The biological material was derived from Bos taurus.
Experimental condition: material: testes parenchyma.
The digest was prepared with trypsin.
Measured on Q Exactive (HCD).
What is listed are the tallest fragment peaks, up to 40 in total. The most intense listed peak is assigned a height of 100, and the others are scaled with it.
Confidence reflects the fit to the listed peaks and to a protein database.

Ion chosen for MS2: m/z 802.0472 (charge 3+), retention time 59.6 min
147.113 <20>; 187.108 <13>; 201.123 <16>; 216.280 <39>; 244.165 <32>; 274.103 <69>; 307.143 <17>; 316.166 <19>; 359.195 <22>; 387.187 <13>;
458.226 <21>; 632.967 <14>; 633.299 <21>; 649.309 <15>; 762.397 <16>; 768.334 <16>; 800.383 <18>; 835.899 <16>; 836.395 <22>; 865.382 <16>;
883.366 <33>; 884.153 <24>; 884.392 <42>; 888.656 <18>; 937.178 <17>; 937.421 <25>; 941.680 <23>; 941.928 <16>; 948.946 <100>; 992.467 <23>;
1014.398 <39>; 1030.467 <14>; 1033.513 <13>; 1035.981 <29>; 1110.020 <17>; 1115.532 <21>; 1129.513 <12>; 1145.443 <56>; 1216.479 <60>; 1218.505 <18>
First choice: VSFSSPEAGEGQIHLTDSC[+57.0215]VQR (prob. 90%)
PTMs: carbamidomethylation on C19; Calculated monoisotopic mass: 2403.1125 Da; Precursor mass error: +3.0 ppm; Matched intensity: 28%; Bonds covered: 9 of 21; From protein: Iron-sulfur cluster assembly 2 homolog, mitochondrial (ISCA2, Q2TBG7); Species: Bos taurus; Neutral mass: 2403.120 Da; Specificity: one end was not made by the enzyme
Peaks accounted for:
649.309	y5
865.382	y7
1115.532	y9
800.383	y14++
835.899	y15++
948.946	y17++
992.467	y18++
1035.981	y19++
187.108	b2
316.166	b3-H2O
836.395	y15++ iso1